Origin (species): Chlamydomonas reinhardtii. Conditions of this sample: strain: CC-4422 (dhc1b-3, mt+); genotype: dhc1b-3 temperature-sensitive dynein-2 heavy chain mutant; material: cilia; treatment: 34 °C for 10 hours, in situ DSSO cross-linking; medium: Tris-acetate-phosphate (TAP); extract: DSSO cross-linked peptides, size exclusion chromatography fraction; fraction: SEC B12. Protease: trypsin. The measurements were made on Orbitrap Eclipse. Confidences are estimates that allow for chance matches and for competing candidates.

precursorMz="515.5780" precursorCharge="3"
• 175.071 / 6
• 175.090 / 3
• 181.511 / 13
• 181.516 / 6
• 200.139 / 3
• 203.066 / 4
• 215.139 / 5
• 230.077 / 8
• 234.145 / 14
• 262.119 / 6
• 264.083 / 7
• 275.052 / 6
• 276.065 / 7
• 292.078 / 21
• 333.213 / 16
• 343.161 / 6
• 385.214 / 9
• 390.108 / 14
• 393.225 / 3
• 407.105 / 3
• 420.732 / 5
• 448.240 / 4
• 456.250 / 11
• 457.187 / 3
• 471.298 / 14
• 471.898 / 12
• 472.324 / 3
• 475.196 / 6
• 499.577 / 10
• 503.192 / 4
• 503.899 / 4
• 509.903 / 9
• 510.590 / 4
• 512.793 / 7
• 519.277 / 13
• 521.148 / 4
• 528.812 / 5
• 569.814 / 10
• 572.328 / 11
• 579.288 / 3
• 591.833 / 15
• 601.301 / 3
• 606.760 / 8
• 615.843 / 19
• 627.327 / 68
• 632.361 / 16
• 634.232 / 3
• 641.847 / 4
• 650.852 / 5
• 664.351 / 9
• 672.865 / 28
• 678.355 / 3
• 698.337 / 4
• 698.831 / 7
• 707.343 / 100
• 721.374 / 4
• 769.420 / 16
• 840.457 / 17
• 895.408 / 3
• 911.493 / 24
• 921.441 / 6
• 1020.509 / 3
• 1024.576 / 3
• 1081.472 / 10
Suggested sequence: MC(+57.02)DNIAAHLADVSK
Certainty: 0.99
Modifications: carbamidomethylation on C2 | Chemical formula: C63H105N19O22S2 | Monoisotopic mass: 1543.7123 Da | Precursor error: -0.1 ppm | From protein: Uncharacterized protein (CHLRE_03g199871v5, A0A2K3DZJ7) | Protein's organism: Chlamydomonas reinhardtii | Order not fixed by the main ion series: S13-K14
Fragment annotation:
• 175.071 / 6 [?]
• 175.090 / 3 [?]
• 181.511 / 13 [?]
• 181.516 / 6 [?]
• 200.139 / 3 [?]
• 203.066 / 4 [?]
• 215.139 / 5 [?]
• 230.077 / 8 [int(DN)]
• 234.145 / 14 [y2]
• 262.119 / 6 [?]
• 264.083 / 7 [a2]
• 275.052 / 6 [?]
• 276.065 / 7 [int(C(+57.02)D)]
• 292.078 / 21 [b2]
• 333.213 / 16 [y3]
• 343.161 / 6 [int(DNI)]
• 385.214 / 9 [y7^2]
• 390.108 / 14 [int(C(+57.02)DN)]
• 393.225 / 3 [int(IAAH)]
• 407.105 / 3 [b3]
• 420.732 / 5 [y8^2]
• 448.240 / 4 [y4]
• 456.250 / 11 [y9^2]
• 457.187 / 3 [b8^2]
• 471.298 / 14 [?]
• 471.898 / 12 [y13^3]
• 472.324 / 3 [?]
• 475.196 / 6 [?]
• 499.577 / 10 [?]
• 503.192 / 4 [int(C(+57.02)DNI)]
• 503.899 / 4 [?]
• 509.903 / 9 [parent-NH3^3]
• 510.590 / 4 [?]
• 512.793 / 7 [y10^2]
• 519.277 / 13 [y5]
• 521.148 / 4 [b4]
• 528.812 / 5 [?]
• 569.814 / 10 [y11^2]
• 572.328 / 11 [?]
• 579.288 / 3 [?]
• 591.833 / 15 [?]
• 601.301 / 3 [?]
• 606.760 / 8 [b11^2]
• 615.843 / 19 [?]
• 627.327 / 68 [y12^2]
• 632.361 / 16 [y6]
• 634.232 / 3 [b5]
• 641.847 / 4 [?]
• 650.852 / 5 [?]
• 664.351 / 9 [?]
• 672.865 / 28 [?]
• 678.355 / 3 [?]
• 698.337 / 4 [y13-H2O^2]
• 698.831 / 7 [y13-NH3^2]
• 707.343 / 100 [y13^2]
• 721.374 / 4 [?]
• 769.420 / 16 [y7]
• 840.457 / 17 [y8]
• 895.408 / 3 [?]
• 911.493 / 24 [y9]
• 921.441 / 6 [?]
• 1020.509 / 3 [?]
• 1024.576 / 3 [y10]
• 1081.472 / 10 [?]